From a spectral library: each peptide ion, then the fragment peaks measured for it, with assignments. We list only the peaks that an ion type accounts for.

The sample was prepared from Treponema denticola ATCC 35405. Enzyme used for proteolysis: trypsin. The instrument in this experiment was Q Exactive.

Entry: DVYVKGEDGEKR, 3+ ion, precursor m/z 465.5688
136.076 63 imm(Y)
159.077 3 int(GE-28)
175.119 22 y1
187.072 3 int(GE)
187.108 100 a2
215.103 9 b2
228.171 4 int(VK)
235.144 32 int(VY-28)
245.143 6 y4^2
263.140 3 int(VY)
302.657 3 y5^2
303.214 23 y2
315.166 1 int(KGE)
395.689 4 y7^2
430.195 4 int(KGED)
432.258 1 y3
450.733 4 y8-18^2
451.224 8 y8-17^2
459.736 28 y8^2
472.251 1 y4-17
489.278 21 y4
509.273 4 y9^2
590.806 4 y10^2
604.306 9 y5
733.344 5 y6
772.359 2 y7-18
773.346 3 y7-17
790.369 50 y7
918.465 19 y8
1017.531 1 y9
How sure: 0.99

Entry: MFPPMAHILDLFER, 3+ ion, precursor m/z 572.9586
120.081 52 imm(F)
158.094 8 y1-17
175.119 41 y1
181.109 8 int(AH-28)
201.105 14 int(PM-28)
209.103 15 int(AH)
223.155 10 int(HI-28)
229.100 18 int(PM)
251.121 100 a2
251.149 8 int(HI)
279.116 9 b2
300.137 12 int(PMA)
326.153 11 int(PPM)
340.143 10 int(MAH)
397.190 17 int(PPMA)
437.196 20 int(PMAH)
451.229 10 y3
521.787 13 y8^2
534.248 40 int(PPMAH)
550.283 11 int(PMAHI)
564.313 61 y4
647.333 8 int(PPMAHI)
671.352 18 y11^2
679.339 37 y5
719.880 13 y12^2
792.422 66 y6
905.504 53 y7
1042.566 25 y8
1113.604 18 y9
1244.646 12 y10
1341.697 11 y11
How sure: 0.99